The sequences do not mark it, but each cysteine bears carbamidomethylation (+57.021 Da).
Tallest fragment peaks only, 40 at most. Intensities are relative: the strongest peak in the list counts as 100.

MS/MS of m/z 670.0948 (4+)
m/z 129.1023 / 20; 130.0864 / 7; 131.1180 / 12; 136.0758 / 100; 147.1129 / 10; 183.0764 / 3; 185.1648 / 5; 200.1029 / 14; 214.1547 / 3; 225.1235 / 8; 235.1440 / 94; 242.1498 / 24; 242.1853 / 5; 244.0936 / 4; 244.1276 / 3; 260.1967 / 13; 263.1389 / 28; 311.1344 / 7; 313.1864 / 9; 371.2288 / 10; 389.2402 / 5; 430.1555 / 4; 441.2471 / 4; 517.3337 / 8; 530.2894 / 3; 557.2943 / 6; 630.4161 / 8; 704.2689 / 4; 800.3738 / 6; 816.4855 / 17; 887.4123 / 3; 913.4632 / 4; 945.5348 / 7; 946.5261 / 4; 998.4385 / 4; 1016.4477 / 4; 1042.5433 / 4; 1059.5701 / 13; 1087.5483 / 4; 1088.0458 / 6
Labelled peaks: y(1) = 147.11; y(2) = 260.20; y(3) = 389.24; y(4) = 517.33; y(5) = 630.42; y(7) = 816.49; y(8) = 945.53; y(19)++ = 1087.55; b(2) = 263.14; b(9) = 1059.57; b(9)++ = 530.29; y(1)-H2O = 129.10; y(1)-NH3 = 130.09; y(2)-H2O = 242.19; y(3)-H2O = 371.23; b(8)-H2O = 913.46; b(9)-NH3 = 1042.54; a(2) = 235.14; int QA = 200.10; int LQ-CO = 214.15; int LQ = 242.15; int NE = 244.09; int DK = 244.13; int LQA = 313.19; int NEGE = 430.16; int LQAQ = 441.25; Y immonium = 136.08; y(19)++ 13C = 1088.05
Proposed peptide: YVLQAQIDKESDEVNEGELKEIK, fairly confident, 90%
Modifications: none; Chemical formula: C116H189N29O43; Precursor mass error: +0.3 ppm; Intensity explained: 87%; Backbone bonds with an ion: 10 of 22; Order not shown by the fragments: Y1-V2, L3-Q4, A5-K9, E10-N15, G17-E18

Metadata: Recorded for this sample: run type: standard. The experiment used HCD for fragmentation. No biological sample was used; the peptides were synthesised.